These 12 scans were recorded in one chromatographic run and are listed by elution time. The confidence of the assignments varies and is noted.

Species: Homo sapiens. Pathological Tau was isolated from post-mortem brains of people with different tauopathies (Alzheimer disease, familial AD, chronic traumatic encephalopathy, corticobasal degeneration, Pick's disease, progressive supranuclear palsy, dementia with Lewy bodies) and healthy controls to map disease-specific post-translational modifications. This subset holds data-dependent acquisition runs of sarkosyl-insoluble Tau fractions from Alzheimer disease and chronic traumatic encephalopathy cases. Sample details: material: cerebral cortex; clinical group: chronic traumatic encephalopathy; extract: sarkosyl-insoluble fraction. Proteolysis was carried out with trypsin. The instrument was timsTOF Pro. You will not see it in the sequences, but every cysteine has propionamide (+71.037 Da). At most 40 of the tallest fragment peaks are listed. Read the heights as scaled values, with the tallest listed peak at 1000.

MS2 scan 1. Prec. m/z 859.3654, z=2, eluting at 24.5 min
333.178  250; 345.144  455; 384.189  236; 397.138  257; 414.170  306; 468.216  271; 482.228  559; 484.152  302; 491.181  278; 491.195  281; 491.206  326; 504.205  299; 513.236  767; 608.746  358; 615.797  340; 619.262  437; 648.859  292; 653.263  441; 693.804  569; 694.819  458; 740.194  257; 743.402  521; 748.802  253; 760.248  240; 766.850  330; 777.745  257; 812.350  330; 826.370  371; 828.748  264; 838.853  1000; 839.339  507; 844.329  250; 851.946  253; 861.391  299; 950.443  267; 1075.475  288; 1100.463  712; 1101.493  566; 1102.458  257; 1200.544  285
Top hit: SQECVSSDSELSTM[Oxidation]K
How sure: low, 60%
Other possibilities: other, low, 40%
Explained peaks:
y10+	1100.463
y4+	482.228
b3+	345.144

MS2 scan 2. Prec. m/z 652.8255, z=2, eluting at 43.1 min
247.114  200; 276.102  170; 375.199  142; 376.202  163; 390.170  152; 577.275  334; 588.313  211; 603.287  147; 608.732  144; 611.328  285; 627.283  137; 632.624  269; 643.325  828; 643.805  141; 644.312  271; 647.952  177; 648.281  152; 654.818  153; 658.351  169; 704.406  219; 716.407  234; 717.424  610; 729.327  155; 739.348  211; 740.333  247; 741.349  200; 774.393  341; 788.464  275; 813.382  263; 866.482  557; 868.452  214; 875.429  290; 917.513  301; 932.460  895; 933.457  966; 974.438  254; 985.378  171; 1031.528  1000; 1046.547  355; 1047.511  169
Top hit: VCVGTWNVNGGK
How sure: high, 99%
Other possibilities: nothing close
Species: Homo sapiens
Residues the ladder does not order: N7-V8, N9-K12
Explained peaks:
y10+	1031.528
y9+ 13C	933.457
y9+	932.460
y7+	774.393
y8+	875.429
precursor-NH3++	644.312
b7-H2O+	813.382
y6+	588.313
y11++	603.287
y4+	375.199

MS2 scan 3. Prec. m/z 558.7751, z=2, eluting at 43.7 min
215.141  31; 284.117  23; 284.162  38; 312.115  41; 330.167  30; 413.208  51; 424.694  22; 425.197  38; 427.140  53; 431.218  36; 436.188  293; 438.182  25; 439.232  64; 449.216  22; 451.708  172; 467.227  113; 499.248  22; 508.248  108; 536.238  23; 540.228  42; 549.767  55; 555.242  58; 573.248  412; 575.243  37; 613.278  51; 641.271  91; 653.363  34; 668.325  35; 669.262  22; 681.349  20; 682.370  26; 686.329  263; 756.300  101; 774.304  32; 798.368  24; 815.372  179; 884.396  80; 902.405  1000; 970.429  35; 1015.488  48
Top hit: FYKIECDK
How sure: fairly high, 85%
Other possibilities: other, very low, 15%
Species: Homo sapiens
Residues the ladder does not order: F1-K3, I4-E5, C6-D7
Explained peaks:
y3+	436.188
b3+	439.232
precursor-H2O++	549.767
b7+	970.429
a5+	653.363
b5+	681.349

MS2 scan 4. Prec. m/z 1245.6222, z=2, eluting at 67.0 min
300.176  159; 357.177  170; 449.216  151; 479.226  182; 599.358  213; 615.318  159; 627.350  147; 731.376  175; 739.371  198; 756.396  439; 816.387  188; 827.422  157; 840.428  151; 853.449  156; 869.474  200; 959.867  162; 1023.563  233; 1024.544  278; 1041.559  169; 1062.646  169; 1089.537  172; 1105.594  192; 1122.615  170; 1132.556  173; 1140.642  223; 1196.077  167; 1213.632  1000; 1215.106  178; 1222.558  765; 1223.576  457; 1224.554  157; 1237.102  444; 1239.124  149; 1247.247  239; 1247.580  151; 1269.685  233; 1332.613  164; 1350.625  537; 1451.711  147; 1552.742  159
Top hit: LNATNIELATVQPGQNFHM[Oxidation]FTK
How sure: fairly high, 90%
Other possibilities: nothing close
Species: Homo sapiens
Residues the ladder does not order: L1-I6, A9-T10, P13-K22
Explained peaks:
precursor-CH4SO++	1213.632
y10+	1222.558
y11+	1350.625
precursor-NH3++	1237.102
b7+	756.396
b10-NH3+	1024.544
b10-H2O+	1023.563
b11+	1140.642
b8+	869.474
b7-NH3+	739.371
internal-NIE	357.177
b11-H2O+	1122.615
b10+	1041.559
y11-H2O+	1332.613
b6+	627.350

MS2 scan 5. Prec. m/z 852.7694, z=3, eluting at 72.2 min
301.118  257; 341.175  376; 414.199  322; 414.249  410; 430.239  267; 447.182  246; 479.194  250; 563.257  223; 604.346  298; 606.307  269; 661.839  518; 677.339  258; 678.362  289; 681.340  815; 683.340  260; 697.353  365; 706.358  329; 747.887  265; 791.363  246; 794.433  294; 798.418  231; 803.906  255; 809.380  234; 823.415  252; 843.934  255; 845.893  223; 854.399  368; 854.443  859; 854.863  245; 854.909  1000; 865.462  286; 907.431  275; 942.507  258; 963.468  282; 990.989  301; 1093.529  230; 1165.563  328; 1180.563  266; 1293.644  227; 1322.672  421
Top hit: KVWYEWAVTAPVCSAIHNPTGR
How sure: fairly high, 90%
Other possibilities: nothing close
Species: Homo sapiens
Residues the ladder does not order: K1-W3, Y4-E5, W6-A7, P11-S14, H17-N18, P19-R22
Explained peaks:
y6+	681.340
y12++	661.839
y12+	1322.672
b3+	414.249
y6++	341.175
y13++	697.353
b5+	706.358
y7+	794.433
a5+	678.362
y8+	865.462
b7+	963.468
y4+	430.239
y14++	747.887
internal-WYE	479.194

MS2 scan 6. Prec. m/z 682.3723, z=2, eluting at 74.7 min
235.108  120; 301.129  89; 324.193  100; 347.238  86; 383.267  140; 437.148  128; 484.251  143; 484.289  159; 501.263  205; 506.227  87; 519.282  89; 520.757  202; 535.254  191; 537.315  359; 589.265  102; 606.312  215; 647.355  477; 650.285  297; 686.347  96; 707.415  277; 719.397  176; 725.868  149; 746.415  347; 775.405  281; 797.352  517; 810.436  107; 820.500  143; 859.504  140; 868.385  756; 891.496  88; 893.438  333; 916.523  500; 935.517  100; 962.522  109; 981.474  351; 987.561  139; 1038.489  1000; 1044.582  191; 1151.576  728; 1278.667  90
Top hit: VIIGLAFDCVDK
How sure: high, 99%
Other possibilities: nothing close
Species: Homo sapiens
Residues the ladder does not order: V1-I2, C9-K12
Explained peaks:
y9+	1038.489
y7+	868.385
y10+	1151.576
y6+	797.352
y8+	981.474
y5+	650.285
y4+	535.254
b4+	383.267
internal-FDC	437.148

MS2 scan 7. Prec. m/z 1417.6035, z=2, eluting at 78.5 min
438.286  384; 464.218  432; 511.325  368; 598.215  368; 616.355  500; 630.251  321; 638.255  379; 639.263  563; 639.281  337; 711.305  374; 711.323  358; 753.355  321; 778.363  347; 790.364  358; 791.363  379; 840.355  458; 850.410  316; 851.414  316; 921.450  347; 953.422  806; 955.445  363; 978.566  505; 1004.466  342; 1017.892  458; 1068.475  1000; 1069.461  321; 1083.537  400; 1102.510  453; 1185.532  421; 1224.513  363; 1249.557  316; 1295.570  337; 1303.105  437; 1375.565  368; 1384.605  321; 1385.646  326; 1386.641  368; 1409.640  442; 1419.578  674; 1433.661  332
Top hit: YDATM[Oxidation]IEINPM[Oxidation]VEDSDGAVLCMDAK
How sure: fairly high, 90%
Other possibilities: nothing close
Species: Homo sapiens
Residues the ladder does not order: Y1-M5, N9-E13, D14-G17, V19-L20, M22-K25
Explained peaks:
b8+	953.422
b7+	840.355
y4+	464.218
y5+	638.255
b6+	711.305
b5+	598.215
y8+	921.450
y12-H2O++	639.281
y12+	1295.570
y7+	850.410
y7+ 13C	851.414

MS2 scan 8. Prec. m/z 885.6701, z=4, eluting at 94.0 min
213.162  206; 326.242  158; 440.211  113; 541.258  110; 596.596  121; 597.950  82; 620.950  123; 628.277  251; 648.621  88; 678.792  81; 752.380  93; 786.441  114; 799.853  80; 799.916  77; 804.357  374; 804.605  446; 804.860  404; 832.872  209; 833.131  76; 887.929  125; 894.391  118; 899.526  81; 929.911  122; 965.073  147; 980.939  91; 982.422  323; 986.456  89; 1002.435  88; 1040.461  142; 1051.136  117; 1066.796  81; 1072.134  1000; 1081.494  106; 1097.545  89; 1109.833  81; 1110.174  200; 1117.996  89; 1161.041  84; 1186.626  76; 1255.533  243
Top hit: LVIPGGIDTSTHFHQTFM[Oxidation]NATCVDDFYHGTK
How sure: low, 60%
Other possibilities: other, low, 40%
Explained peaks:
y28+++	1072.134
y28++++ 13C	804.605
y28++++ 13C2	804.860
y28++++	804.357
y8+	982.422
y10++	628.277
y10+	1255.533
b2+	213.162
y29+++ 13C	1110.174
b3+	326.242
internal-PGGID	440.211
y9++	541.258
y9+	1081.494
y6+	752.380
y11++	678.792
y29+++	1109.833

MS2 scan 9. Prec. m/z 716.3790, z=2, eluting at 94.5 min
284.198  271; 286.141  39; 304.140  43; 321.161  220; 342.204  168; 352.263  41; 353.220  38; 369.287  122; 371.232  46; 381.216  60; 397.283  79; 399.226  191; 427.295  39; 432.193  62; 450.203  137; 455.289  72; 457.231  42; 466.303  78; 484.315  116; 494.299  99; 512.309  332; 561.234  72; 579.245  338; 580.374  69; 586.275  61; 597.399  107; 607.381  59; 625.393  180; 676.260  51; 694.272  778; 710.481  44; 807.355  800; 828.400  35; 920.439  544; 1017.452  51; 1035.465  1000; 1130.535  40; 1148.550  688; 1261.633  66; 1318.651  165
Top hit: LGILDLLDEECK
How sure: high, 99%
Other possibilities: nothing close
Residues the ladder does not order: C11-K12
Explained peaks:
y8+	1035.465
y6+	807.355
y5+	694.272
y9+	1148.550
y7+	920.439
y4+	579.245
b5+	512.309
b3+	284.198
y2+	321.161
internal-GILD	399.226
b6+	625.393
internal-ILD	342.204
y11+	1318.651
y3+	450.203
a4+	369.287
a5+	484.315
a6+	597.399
b5-H2O+	494.299
b4+	397.283
internal-ILDL	455.289
y4-H2O+	561.234
y10+	1261.633
y3-H2O+	432.193
b6-H2O+	607.381
y8-H2O+	1017.452
y5-H2O+	676.260
internal-DLLD	457.231
y9-H2O+	1130.535

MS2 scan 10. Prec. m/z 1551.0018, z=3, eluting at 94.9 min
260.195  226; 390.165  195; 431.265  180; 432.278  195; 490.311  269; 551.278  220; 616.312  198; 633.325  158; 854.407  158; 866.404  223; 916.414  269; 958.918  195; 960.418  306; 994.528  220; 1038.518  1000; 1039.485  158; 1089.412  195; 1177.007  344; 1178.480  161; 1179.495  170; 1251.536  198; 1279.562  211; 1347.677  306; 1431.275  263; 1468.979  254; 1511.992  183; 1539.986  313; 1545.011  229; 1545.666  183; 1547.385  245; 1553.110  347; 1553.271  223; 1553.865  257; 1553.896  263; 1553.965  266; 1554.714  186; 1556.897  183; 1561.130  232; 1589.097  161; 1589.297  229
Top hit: FVAISDLYEPIDDGCESQVFCSCSYDATTHFETTCNDIK
How sure: low, 60%
Other possibilities: other, low, 40%
Explained peaks:
b9+	1038.518
precursor-H2O+++	1545.011
y2+	260.195
internal-YEP	390.165
y16++	958.918
b4+	431.265
b6+	633.325

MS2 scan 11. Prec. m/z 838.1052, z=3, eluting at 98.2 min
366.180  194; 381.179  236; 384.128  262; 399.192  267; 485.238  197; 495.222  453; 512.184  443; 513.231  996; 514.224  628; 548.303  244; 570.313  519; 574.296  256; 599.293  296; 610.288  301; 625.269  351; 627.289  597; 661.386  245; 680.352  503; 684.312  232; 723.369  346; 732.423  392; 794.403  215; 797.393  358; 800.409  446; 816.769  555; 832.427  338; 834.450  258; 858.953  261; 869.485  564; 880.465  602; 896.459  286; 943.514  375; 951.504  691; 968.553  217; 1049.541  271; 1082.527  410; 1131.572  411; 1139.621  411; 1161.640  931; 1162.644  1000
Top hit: LAKTQGNVFATDAILATLM[Oxidation]SCTR
How sure: low, 60%
Other possibilities: other, low, 40%
Explained peaks:
precursor-CH4SO+++	816.769
y22+++	800.409
y9+	1082.527
precursor-NH3+++	832.427
y6++	399.192

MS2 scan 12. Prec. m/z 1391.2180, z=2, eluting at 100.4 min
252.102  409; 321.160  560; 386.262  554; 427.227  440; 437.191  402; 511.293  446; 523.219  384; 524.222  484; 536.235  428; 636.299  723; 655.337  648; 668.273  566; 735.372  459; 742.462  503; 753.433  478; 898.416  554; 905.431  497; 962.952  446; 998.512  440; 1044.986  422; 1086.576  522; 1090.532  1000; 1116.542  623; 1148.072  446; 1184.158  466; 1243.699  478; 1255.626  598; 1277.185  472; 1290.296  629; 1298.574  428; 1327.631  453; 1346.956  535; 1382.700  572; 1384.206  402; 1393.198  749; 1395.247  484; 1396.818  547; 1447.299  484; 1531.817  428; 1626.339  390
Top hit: VILSTNIAETSITINDVVYVIDSCK
How sure: low, 60%
Other possibilities: other, low, 40%
Explained peaks:
y5+	636.299
y2+	321.160
y6+	735.372
y4+	523.219